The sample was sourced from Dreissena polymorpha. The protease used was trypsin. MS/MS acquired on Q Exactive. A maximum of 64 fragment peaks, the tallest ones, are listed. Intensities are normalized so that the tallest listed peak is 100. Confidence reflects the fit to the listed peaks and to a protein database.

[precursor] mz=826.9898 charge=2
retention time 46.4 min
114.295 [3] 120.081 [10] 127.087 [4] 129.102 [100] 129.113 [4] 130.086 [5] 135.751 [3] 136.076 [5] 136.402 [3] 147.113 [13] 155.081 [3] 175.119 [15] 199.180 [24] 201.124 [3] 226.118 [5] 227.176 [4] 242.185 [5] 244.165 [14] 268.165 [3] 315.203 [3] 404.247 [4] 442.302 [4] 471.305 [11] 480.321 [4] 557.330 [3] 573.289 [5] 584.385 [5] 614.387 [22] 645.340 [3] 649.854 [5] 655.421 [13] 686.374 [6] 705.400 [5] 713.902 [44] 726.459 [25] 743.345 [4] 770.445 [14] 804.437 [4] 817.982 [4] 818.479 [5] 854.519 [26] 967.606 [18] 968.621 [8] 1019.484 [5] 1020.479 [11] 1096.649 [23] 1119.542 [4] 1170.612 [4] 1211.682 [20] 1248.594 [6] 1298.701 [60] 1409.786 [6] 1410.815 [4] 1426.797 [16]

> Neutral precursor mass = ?
1651.965 Da. Working: subtract the proton mass 1.00728 from the m/z, then multiply by 2.

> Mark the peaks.
129.102 y1-18
129.113 Imm-R
130.086 y1-17
147.113 y1
199.180 a2
227.176 b2
242.185 int(LK)
244.165 y2
315.203 y3
442.302 b4
471.305 y4
557.330 b5
584.385 y5
649.854 y12^2
655.421 y6
686.374 b6
705.400 b13^2
713.902 y13^2
726.459 y7
770.445 y14^2
817.982 precursor-18^2
818.479 precursor-17^2
854.519 y8
967.606 y9
1096.649 y10
1211.682 y11
1298.701 y12
1409.786 b13
1426.797 y13

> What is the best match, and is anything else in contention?
LLKSDEIQAALRAPK [0.99]

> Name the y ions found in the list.
y1, y2, y3, y4, y5, y6, y7, y8, y9, y10, y11, y12, y13 and y14.